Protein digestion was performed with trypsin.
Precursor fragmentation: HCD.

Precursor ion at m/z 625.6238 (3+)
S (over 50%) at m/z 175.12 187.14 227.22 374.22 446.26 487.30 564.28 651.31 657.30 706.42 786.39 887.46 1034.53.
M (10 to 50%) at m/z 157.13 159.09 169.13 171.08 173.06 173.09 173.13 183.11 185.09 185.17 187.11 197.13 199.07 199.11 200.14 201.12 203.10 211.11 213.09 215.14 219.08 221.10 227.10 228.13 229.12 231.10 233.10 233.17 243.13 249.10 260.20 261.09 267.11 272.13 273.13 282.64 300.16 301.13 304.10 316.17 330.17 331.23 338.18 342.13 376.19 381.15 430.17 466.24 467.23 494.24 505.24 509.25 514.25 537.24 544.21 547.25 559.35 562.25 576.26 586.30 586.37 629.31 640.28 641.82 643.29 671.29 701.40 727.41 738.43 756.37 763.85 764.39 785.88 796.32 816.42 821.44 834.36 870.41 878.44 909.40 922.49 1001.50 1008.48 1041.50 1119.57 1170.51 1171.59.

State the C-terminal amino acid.
R, arginine.

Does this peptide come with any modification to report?
Nope.

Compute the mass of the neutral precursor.
Mass (neutral) 1873.850 Da, computed as (m/z − 1.00728) × 3.

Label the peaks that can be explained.
175.12,y1 +R
338.18,y2 +Y
564.28,y4 +PE
282.64,y4(2+)
651.31,y5 +S
764.39,y6 +L
878.44,y7 +N
1041.50,y8 +Y
215.14,b2 +TL
330.17,b3 +D
671.29,b6 +PDE
834.36,b7 +Y
547.25,y4-NH3
197.13,b2-H2O
187.14,a2
342.13,int(PDE)

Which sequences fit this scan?
TLDPDEYYNLSPEYR, probability 0.99

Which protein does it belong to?
NADH dehydrogenase [ubiquinone] 1 beta subcomplex subunit 4 (ndufb4, Q6PBK0), residues 18 to 32.

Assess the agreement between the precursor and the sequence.
A theoretical m/z of 625.6196 puts the error at +6.7 ppm.

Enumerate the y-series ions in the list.
y1, y2, y4, y5, y6, y7 and y8.

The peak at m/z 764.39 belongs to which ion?
The peak at m/z 764.39 belongs to y6, i.e. the last 6 residues (LSPEYR), charge 1+.